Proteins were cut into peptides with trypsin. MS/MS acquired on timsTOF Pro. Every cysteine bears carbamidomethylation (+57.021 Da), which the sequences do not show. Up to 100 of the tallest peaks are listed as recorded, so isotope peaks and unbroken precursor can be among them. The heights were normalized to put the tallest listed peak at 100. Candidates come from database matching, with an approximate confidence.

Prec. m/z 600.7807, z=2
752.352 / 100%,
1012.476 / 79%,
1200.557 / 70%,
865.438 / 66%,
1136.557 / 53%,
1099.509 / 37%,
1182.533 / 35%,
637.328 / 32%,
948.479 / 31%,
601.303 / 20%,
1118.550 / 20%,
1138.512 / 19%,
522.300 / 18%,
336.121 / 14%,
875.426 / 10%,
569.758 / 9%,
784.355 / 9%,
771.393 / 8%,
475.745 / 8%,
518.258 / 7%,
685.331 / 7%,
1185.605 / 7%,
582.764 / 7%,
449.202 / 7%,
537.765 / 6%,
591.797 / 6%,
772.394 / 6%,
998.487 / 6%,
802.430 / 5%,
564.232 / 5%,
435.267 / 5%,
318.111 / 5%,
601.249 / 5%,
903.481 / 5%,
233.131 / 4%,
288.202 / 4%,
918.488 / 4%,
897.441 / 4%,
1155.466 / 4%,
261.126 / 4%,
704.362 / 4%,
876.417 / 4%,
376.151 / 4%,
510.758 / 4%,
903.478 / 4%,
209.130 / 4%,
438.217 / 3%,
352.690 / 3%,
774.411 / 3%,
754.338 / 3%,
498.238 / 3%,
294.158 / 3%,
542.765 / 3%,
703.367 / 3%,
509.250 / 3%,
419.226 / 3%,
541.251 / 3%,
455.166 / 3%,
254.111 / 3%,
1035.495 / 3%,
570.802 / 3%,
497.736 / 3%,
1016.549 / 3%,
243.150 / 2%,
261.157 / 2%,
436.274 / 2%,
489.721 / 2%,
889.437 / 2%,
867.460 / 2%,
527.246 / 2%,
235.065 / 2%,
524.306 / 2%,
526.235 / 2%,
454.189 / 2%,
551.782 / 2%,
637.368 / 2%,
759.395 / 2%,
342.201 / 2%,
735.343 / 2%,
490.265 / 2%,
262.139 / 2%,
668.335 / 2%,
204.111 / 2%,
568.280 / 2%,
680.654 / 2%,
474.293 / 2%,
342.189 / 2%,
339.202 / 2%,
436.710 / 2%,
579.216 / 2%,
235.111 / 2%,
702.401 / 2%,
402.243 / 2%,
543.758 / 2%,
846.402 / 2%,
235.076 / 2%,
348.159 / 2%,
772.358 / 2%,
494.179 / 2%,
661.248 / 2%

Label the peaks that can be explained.
m/z 233.13: internal M(ox)I-CO
m/z 261.13: internal M(ox)I
m/z 261.16: internal FI
m/z 288.20: y2
m/z 318.11: b3-H2O
m/z 336.12: b3
m/z 348.16: internal SM(ox)I
m/z 376.15: internal M(ox)ID
m/z 435.27: y3
m/z 436.27: y3+i
m/z 449.20: b4
m/z 497.74: y8-H2O²⁺
m/z 498.24: y8-H2O²⁺+i
m/z 522.30: y4
m/z 541.25: y9-H2O²⁺
m/z 564.23: b5
m/z 637.33: y5
m/z 661.25: b6-H2O
m/z 752.35: y6
m/z 865.44: y7
m/z 948.48: y8-CH4SO
m/z 1012.48: y8
m/z 1099.51: y9
m/z 1200.56: prec

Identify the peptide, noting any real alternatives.
TSM(ox)IDDSFIR
Confidence: 99%
Lower-ranked matches: n/a

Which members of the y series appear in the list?
y2, y3, y4, y5, y6, y7, y8 and y9.